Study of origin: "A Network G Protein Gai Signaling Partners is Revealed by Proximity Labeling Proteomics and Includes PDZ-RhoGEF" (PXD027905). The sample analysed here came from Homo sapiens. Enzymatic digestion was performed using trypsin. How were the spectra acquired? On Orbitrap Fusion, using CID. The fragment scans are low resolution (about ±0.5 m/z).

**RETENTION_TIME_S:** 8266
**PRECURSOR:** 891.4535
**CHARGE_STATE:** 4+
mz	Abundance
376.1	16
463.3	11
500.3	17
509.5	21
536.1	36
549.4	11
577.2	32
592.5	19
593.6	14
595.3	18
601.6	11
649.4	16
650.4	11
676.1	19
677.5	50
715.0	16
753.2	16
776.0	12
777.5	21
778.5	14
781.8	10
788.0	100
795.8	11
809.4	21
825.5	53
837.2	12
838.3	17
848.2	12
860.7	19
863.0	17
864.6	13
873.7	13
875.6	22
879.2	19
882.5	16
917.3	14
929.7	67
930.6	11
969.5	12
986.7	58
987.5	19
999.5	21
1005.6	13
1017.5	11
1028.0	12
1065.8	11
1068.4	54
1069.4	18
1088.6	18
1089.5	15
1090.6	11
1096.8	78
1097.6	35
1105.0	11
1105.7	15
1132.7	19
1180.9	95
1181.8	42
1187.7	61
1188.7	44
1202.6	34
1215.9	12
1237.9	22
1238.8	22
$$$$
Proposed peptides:
1. [+229.1629]-SC[+57.0215]FEYTANPAGYN[+0.9840]PSISIVGTLEAEK[+229.1629]ER, 25%
2. [+229.1629]-SC[+57.0215]FEYTANPAGYNPSISIVGTLEAEK[+229.1629]ER as its M+1 isotope, 15%
3. another sequence or form, 60%
Observed mass: 3561.785 Da
Marked peaks, taking the likeliest candidate: {"y20+++": 788.0, "y20++": 1180.9, "y15++": 929.7, "y17++": 1068.4, "b8+": 1202.6, "b6-H2O+": 999.5, "y19++": 1132.7, "b7+": 1088.6, "b4+": 753.2, "b7+ M+1": 1089.5, "b6+": 1017.5}